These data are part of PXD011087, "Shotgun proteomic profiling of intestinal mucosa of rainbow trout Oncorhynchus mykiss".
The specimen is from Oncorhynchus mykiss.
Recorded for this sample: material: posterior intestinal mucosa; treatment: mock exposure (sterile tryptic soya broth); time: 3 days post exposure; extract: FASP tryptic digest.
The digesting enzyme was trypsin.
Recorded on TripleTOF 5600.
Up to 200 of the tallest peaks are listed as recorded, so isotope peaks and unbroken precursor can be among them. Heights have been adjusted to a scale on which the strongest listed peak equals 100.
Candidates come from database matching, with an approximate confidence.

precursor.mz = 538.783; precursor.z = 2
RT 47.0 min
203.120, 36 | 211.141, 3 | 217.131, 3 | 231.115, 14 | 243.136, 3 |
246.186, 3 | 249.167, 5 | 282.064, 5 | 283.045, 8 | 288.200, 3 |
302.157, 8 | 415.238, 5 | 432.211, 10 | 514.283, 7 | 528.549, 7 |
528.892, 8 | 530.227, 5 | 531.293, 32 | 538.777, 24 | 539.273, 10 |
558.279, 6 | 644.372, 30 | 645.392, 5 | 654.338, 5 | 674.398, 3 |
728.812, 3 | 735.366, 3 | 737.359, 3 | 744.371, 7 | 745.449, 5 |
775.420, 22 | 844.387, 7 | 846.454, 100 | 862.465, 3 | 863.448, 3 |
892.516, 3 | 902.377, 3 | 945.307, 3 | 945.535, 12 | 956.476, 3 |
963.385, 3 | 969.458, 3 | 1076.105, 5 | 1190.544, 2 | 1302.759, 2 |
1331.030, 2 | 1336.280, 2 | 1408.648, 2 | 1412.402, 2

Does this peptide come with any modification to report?
No, none.

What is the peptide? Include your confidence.
MVAMLVQER
Est. probability: 99%
Lower-ranked matches: n/a

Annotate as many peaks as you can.
- 203.120: a2
- 231.115: b2
- 302.157: b3
- 415.238: int VAML
- 531.293: y4
- 644.372: y5
- 775.420: y6
- 846.454: y7
- 945.535: y8

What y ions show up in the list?
y4, y5, y6, y7 and y8.

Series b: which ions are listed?
b2 and b3.

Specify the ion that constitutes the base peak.
The peak at m/z 846.454 is y7: the last 7 residues (AMLVQER), charge 1+.